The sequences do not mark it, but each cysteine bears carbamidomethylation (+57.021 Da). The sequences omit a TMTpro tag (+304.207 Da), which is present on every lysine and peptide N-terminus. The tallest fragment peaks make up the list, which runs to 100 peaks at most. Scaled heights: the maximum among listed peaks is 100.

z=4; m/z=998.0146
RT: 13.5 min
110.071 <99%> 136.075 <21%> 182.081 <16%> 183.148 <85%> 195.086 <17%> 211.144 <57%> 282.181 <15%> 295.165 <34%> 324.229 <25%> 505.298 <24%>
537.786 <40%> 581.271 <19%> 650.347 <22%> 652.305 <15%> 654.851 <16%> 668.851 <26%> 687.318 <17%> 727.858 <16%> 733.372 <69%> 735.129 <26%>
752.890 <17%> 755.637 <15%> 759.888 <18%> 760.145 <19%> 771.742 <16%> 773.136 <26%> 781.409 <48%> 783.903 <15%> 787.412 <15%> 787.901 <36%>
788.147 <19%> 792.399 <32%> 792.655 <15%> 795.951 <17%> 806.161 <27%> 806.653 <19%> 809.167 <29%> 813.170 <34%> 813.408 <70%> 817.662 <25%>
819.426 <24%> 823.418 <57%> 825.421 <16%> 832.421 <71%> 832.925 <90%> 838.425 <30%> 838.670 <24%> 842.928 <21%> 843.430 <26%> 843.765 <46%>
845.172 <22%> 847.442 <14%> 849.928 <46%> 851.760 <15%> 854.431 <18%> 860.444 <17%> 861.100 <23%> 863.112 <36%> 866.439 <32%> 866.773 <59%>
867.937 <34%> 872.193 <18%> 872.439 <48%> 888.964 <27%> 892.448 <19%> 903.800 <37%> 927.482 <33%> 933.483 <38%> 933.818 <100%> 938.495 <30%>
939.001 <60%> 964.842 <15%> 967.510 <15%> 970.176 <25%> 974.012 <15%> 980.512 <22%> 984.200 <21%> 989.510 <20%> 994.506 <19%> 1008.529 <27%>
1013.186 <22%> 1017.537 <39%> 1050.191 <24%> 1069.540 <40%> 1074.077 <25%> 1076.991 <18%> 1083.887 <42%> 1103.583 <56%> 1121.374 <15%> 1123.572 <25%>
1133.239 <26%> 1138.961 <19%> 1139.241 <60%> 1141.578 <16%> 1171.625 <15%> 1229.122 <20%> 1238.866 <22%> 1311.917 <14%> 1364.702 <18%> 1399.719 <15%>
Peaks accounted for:
mz,ion
933.818,b24(3+) iso1
110.071,immonium H
832.925,b12(2+) iso1
832.421,b12(2+)
733.372,b10(2+)
939.001,b14(2+) iso1
823.418,b12-H2O(2+)
537.786,b7(2+)
1017.537,b16(2+)
933.483,b24(3+)
295.165,y2
938.495,b14(2+)
888.964,b13(2+)
1008.529,b16-H2O(2+)
668.851,b9(2+)
1074.077,b17(2+)
324.229,internal PIL
819.426,b20(3+)
505.298,y4
980.512,b15-NH3(2+)
650.347,b3
136.075,immonium Y
182.081,y1
1399.719,b24(2+)
282.181,internal API
Best hit: VMDRPGNYVEPTIVTGLGHDASIAHTETFAPILY
ID confidence: 90%
Molecular formula: C174[13C]7H279N43[15N]2O54S
Monoisotopic mass: 3988.0365 Da
Error: -1.8 ppm
From protein: Alpha-aminoadipic semialdehyde dehydrogenase (ALDH7A1, P49419)
Location: 401-434
Species: Homo sapiens
Peptide ends: one end was not made by the enzyme
Residues the ladder does not order: V1-D3, R4-N7, Y8-V9, P11-T12, T15-G16, G18-D20, A21-A24, H25-A30, P31-I32

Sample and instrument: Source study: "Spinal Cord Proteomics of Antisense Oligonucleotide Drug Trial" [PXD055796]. The biological material was derived from Homo sapiens. Conditions of this sample: run type: fraction series; material: spinal cord tissue; extract: high-pH reversed-phase peptide fraction; fraction: 87. The peptides come from proteins digested with trypsin. Note that the data were acquired on Orbitrap Astral with HCD fragmentation.